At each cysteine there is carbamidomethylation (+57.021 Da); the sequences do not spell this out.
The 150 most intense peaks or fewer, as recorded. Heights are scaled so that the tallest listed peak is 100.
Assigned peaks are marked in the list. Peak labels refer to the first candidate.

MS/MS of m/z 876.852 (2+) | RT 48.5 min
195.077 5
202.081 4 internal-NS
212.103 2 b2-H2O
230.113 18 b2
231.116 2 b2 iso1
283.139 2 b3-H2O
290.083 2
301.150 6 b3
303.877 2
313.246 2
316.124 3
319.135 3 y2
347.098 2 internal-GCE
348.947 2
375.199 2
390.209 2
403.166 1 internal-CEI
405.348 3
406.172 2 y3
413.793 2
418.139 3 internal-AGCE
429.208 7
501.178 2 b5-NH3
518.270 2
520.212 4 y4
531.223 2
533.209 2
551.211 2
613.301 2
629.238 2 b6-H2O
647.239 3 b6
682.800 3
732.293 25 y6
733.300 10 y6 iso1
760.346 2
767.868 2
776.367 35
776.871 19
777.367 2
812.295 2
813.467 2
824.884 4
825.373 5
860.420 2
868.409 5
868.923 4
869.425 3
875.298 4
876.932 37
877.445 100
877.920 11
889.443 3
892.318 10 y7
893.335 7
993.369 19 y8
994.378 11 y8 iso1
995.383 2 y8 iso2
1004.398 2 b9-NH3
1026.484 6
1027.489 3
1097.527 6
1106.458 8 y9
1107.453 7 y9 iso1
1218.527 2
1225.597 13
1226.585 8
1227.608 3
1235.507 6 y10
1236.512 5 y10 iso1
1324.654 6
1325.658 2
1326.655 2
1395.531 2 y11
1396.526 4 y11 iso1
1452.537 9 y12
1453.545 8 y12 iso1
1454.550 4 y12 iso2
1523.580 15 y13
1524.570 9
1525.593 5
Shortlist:
1. TQAGCEITCPDNSHY, 99%
Mods: only the fixed ones
Chemical formula: C70H105N21O28S2
Monoisotopic mass: 1751.6879 Da
Intensity explained: 36%
Order not fixed by the main ion series: T1-Q2, P10-D11, H14-Y15

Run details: Sample conditions: strain: C57BL/6J; material: feces; treatment: 20% casein protein diet. Digestion protease: trypsin. Spectra from Q Exactive HF, fragmentation method HCD.